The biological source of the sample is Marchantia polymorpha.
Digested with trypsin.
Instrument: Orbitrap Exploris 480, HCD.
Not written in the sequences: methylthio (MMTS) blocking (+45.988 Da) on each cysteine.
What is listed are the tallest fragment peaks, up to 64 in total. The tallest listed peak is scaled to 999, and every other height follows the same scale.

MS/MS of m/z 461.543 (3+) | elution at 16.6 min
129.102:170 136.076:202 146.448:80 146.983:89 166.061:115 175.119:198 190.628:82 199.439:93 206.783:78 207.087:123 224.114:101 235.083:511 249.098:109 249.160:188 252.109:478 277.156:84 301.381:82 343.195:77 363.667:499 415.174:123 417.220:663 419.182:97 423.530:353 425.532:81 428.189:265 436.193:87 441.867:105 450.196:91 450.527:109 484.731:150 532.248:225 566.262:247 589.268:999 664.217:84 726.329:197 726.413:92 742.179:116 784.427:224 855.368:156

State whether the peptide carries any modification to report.
No, there is none to report.

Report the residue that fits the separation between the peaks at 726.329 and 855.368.
For a gap of 129.039, the match is glutamate (E), with residue mass 129.043.

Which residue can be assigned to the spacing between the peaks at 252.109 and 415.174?
The residue mass of tyrosine (Y) is 163.063, which matches the gap of 163.065.

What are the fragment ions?
imm Y = 136.076, y(1) = 175.119, a(2) = 224.114, b(2)-NH3 = 235.083, int. YI-CO = 249.160, b(2) = 252.109, int. YI = 277.156, y(7)++ = 363.667, b(3) = 415.174, y(4) = 417.220, y(8)-H2O++ = 419.182, y(11)+++ = 423.530, y(8)++ = 428.189, y(9)++ = 484.731, y(5) = 532.248, y(10)++ = 566.262, y(6) = 589.268, y(7) = 726.329, y(8) = 855.368

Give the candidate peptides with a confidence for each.
NHYIEHGDAGNR
Conf.: 0.99